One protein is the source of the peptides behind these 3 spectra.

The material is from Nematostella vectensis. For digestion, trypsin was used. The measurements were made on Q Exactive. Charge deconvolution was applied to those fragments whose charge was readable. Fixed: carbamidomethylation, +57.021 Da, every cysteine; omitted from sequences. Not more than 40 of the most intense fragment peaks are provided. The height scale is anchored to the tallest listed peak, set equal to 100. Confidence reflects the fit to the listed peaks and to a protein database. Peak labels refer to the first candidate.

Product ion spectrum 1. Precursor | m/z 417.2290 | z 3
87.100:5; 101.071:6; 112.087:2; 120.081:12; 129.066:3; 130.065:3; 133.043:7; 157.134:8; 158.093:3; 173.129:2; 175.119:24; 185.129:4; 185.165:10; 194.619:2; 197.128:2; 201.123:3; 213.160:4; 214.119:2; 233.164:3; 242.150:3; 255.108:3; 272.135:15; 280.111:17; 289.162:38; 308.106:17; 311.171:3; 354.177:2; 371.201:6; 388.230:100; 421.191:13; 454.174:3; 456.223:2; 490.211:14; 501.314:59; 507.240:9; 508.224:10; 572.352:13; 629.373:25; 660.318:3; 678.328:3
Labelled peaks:
mz,ion
175.119,y1 +R
289.162,y2 +N
388.230,y3 +V
194.619,y3(2+)
501.314,y4 +L
572.352,y5 +A
629.373,y6 +G
308.106,b2 +CF
421.191,b3 +L
508.224,b4 +S
678.328,b6 +LG
158.093,y1-NH3
272.135,y2-NH3
371.201,y3-NH3
490.211,b4-H2O
660.318,b6-H2O
133.043,a1
280.111,a2
101.071,int GA-CO
129.066,int GA
157.134,int AL-CO
173.129,int LS-CO
185.129,int AL
185.165,int LV-CO
201.123,int LS
213.160,int LV
214.119,int VN
242.150,int LGA
112.087,imm. R-NH3
120.081,imm. F
Best candidate: CFLSLGALVNR [near certain, 99%]

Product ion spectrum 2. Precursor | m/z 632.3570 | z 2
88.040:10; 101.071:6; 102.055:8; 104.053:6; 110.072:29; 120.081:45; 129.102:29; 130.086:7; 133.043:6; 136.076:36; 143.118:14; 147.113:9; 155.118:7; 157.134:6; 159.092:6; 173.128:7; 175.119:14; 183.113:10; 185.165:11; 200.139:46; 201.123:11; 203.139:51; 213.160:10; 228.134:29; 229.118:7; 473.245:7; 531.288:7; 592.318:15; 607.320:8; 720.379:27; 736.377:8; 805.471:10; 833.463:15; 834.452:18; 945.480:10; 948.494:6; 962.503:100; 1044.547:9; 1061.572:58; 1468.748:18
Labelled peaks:
mz,ion
203.139,y2 +LA
228.134,b2 +NI
592.318,b5 +NIH
720.379,b6 +Q
833.463,b7 +L
962.503,b8 +E
1061.572,b9 +V
531.288,b9(2+)
945.480,b8-NH3
473.245,b8-NH3(2+)
1044.547,b9-NH3
200.139,a2
805.471,a7
185.165,int VL-CO
201.123,int EV-CO
213.160,int VL
229.118,int EV
101.071,imm. Q
102.055,imm. E
110.072,imm. H
Best candidate: NINIHQLEVLA [near certain, 99%]

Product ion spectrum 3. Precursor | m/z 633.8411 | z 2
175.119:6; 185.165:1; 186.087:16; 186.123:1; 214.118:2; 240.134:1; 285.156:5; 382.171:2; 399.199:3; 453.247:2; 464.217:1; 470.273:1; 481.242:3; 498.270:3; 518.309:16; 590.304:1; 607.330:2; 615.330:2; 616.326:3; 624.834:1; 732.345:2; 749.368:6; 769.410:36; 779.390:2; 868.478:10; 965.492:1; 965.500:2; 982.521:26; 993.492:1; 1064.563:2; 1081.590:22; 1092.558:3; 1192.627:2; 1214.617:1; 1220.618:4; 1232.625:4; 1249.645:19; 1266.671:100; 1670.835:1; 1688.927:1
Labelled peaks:
mz,ion
175.119,y1 +R
518.309,y4 +PFV
769.410,y6 +HN
868.478,y7 +V
982.521,y8 +N
1081.590,y9 +V
186.087,b2 +GQ
285.156,b3 +V
399.199,b4 +N
498.270,b5 +V
749.368,b7 +HN
993.492,b9 +PF
1092.558,b10 +V
615.330,y5-NH3
965.492,y8-NH3
1064.563,y9-NH3
1192.627,y10-NH3
382.171,b4-NH3
481.242,b5-NH3
732.345,b7-NH3
470.273,a5
965.500,a9
624.834,p-H2O(2+)
1266.671,p
186.123,int VN-CO
214.118,int VN
Best candidate: GQVNVHNPFVR [near certain, 99%]

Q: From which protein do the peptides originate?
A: Vitellogenin (NEMVEDRAFT_v1g205229, A7S177).

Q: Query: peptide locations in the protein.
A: NINIHQLEVLA (143-153), CFLSLGALVNR (516-526), GQVNVHNPFVR (968-978).

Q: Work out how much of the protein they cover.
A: Coverage: 33 of 1488 residues, 2%.